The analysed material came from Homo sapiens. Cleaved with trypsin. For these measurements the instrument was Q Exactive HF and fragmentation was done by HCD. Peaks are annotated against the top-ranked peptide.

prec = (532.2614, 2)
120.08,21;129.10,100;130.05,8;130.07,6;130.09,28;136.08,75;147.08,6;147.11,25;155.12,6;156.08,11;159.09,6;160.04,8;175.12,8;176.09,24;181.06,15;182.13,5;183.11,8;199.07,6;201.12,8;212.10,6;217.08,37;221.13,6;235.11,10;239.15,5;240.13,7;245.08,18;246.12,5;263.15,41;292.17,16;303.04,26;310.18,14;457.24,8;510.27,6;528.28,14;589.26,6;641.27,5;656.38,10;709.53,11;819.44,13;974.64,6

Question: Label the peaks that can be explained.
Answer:
120.08	F immonium
129.10	y1-H2O
130.09	y1-NH3
136.08	Y immonium
147.11	y1
217.08	a2
245.08	b2
292.17	y2-H2O
310.18	y2
457.24	y3
510.27	y4-H2O
528.28	y4
589.26	b5-H2O
656.38	y5
819.44	y6

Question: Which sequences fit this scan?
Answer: DEYKAFYK (firm)

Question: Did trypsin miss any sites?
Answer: 1, namely after K4.

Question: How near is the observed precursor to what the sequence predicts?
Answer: Expected m/z 532.2584; deviation +5.7 ppm.

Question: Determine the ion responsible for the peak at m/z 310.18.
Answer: Ion y2 is the peak at m/z 310.18: the last 2 residues (YK), charge 1+.

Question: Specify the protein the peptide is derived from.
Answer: Endoplasmin (HSP90B1, P14625), residues 353 to 360.